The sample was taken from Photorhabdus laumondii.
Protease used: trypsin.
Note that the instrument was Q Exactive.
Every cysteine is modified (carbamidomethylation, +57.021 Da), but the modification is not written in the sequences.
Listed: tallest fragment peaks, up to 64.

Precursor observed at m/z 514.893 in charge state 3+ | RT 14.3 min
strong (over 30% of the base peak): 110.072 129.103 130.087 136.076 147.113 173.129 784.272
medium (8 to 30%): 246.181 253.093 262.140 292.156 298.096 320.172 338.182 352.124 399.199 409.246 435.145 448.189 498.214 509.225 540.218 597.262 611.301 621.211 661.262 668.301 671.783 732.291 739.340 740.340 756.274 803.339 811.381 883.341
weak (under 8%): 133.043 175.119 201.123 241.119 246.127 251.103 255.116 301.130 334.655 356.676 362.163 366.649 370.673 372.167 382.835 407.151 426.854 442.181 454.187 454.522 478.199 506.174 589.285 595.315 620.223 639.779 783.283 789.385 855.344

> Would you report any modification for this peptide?
Yes, this peptide has oxidation on M9.

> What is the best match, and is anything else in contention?
SIHCLEAAM[+15.9949]DHDK, high, 99%

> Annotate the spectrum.
imm(H) at 110.072 | y1 at 147.113 | a2 at 173.129 | y1-H2O at 129.103 | y1-NH3 at 130.087 | b6 at 740.340 | y3 at 399.199 | y5 at 661.262 | y7 at 803.339 | b3 at 338.182 | y5-CH4SO at 597.262 | b5 at 611.301 | b4 at 498.214 | y11(3+) at 448.189 | y7-CH4SO at 739.340 | y6-CH4SO at 668.301 | y11(2+) at 671.783 | HC internal at 298.096 | y2 at 262.140 | DH internal at 253.093 | b3-H2O at 320.172 | HCLE internal at 540.218 | b7 at 811.381 | b6(2+) at 370.673 | y6(2+) at 366.649 | b2 at 201.123 | y11-CH4SO(2+) at 639.779 | imm(C(cam)) at 133.043 | y6-CH4SO(2+) at 334.655